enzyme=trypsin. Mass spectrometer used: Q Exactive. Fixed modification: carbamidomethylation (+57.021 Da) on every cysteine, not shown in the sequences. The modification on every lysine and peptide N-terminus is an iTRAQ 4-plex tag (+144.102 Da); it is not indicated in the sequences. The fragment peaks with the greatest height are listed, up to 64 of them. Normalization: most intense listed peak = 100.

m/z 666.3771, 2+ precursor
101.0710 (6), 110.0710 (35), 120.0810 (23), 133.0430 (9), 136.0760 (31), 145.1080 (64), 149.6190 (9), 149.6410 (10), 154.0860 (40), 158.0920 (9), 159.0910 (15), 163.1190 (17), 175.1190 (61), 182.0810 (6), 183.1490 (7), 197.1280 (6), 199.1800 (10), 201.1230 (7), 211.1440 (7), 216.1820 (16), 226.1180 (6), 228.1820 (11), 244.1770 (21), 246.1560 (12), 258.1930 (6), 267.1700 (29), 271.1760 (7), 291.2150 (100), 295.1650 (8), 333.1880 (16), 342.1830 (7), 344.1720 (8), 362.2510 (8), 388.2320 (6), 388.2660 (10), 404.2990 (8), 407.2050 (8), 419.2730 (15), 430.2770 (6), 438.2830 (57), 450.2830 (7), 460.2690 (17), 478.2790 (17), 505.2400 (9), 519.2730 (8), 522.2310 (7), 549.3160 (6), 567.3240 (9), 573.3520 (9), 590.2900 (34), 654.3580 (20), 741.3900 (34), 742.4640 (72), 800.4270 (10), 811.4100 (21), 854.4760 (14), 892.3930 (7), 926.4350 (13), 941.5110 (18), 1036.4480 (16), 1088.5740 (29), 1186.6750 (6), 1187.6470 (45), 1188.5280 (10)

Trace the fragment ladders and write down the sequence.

Precursor m/z = 666.3771, charge = 2+, neutral mass = 1330.740 Da.

y series from the C-terminal end, starting value H2O + H+ (19.018):
y1 291.2150: +272.1972 = K(+144.10)
y2 438.2830: +147.0680 = F
y3 567.3240: +129.0410 = E
y4 654.3580: +87.0340 = S
y5 741.3900: +87.0320 = S
y6 854.4760: +113.0860 = L/I
y7 941.5110: +87.0350 = S
y8 1088.5740: +147.0630 = F
Subtract the last y ion from the whole peptide (MH+): 243.17 = V with the terminal +144.10

From the N-terminus, the b series, with one proton (1.007) as its origin:
b1 244.1770: +243.1697 = V with the terminal +144.10
b3 478.2790: +234.1020 = a gap consistent with A + Y, or F + S, or H + P

Answer: the peptide is VFSLSSEFK, with calculated mass 1330.738 Da. The mass differences alone cannot distinguish L from I.

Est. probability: 99%
Peak labels:
| m/z | ion |
|---|---|
| 291.2150 | y1 |
| 145.1080 | cleaved tag |
| 438.2830 | y2 |
| 741.3900 | y5 |
| 1088.5740 | y8 |
| 120.0810 | imm F |
| 244.1770 | b1 |
| 654.3580 | y4 |
| 941.5110 | y7 |
| 460.2690 | b3-H2O |
| 478.2790 | b3 |
| 216.1820 | a1 |
| 854.4760 | y6 |
| 573.3520 | b4-H2O |
| 567.3240 | y3 |
| 450.2830 | a3 |
| 549.3160 | y3-H2O |